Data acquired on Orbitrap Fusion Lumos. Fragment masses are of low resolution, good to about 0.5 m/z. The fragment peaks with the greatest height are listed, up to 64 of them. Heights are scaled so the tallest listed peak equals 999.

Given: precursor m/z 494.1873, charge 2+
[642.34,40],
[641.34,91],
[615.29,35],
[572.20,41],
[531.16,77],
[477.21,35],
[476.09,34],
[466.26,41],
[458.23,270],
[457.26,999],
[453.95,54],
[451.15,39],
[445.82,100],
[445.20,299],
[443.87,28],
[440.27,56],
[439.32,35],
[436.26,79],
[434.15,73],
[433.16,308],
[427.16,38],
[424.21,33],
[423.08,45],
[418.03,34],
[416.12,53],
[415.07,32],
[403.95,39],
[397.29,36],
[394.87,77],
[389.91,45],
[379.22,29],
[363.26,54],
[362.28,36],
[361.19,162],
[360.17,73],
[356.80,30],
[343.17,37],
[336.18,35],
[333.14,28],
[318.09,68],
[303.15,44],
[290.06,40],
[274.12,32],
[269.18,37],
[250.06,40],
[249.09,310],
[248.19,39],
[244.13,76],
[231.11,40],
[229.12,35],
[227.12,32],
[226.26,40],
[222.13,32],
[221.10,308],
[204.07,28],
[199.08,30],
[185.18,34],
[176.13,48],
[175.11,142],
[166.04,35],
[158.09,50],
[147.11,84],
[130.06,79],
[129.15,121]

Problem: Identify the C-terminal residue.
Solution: R, that is, arginine.

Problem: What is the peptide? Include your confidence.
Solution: [Gln->pyro-Glu]-QHS[Phospho]DPGGAR (almost certain, 99%)

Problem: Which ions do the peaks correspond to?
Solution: 175.11: y_1 | 303.15: y_3 | 360.17: y_4 | 457.26: y_5 | 572.20: y_6 | 249.09: b_2 | 416.12: b_3 | 531.16: b_4 | 158.09: y_1-NH3 | 440.27: y_5-NH3 | 641.34: y_7-H3PO4 | 361.19: y_7-H2O 2+ | 231.11: b_2-H2O | 318.09: b_3-H3PO4 | 433.16: b_4-H3PO4 | 221.10: a_2 | 445.20: precursor-H3PO4 2+ | 434.15: b_4-H3PO4 M+1 | 458.23: y_5 M+1 | 642.34: y_7-H3PO4 M+1

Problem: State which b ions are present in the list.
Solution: b2, b3 and b4.